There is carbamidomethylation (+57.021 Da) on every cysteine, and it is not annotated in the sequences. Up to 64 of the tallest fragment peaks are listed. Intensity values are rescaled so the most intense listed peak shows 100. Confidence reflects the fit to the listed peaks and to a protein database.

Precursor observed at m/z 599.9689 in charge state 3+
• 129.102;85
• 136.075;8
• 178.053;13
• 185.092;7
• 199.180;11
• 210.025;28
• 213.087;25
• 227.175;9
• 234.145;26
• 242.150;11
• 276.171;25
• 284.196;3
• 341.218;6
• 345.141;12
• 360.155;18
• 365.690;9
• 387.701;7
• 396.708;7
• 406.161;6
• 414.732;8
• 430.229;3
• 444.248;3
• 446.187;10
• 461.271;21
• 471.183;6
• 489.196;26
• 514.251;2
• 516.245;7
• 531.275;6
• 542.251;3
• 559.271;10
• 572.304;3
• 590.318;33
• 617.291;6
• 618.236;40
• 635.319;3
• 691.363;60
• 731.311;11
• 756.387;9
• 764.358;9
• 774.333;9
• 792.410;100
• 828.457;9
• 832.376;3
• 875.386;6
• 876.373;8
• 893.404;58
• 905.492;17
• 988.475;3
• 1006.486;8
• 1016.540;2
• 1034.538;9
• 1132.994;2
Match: FKPDFEEITTENISK
Reliability: almost certain
PTMs: none | Calculated mass: 1796.8832 Da | Explained intensity: 72% | From protein: Protein disulfide-isomerase 2 (pdi-2, Q17770) | Precursor neutral mass: 1796.885 Da | Residues whose order the peaks leave open: F1-K2, P3-F5, N12-I13, S14-K15
Assignments: 129.10: y1-H2O; 185.09: internal-PD-CO; 213.09: internal-PD; 234.15: y2; 276.17: b2; 345.14: internal-TEN; 360.16: internal-PDF; 387.70: y7-H2O 2+; 396.71: y7 2+; 406.16: internal-FEE; 444.25: y4-NH3; 446.19: internal-TTEN; 461.27: y4; 489.20: internal-PDFE; 572.30: y5-H2O; 590.32: y5; 635.32: b5; 691.36: y6; 764.36: b6; 792.41: y7; 875.39: b7-H2O; 876.37: b7-NH3; 893.40: b7; 905.49: y8; 988.48: b8-H2O; 1006.49: b8; 1034.54: y9

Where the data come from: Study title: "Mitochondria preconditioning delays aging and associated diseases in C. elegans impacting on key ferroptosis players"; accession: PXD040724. The sample was obtained from Caenorhabditis elegans. Sample details: material: whole worms; extract: tryptic digest of worm lysate. Digestion enzyme: trypsin. MS/MS acquired on Q Exactive.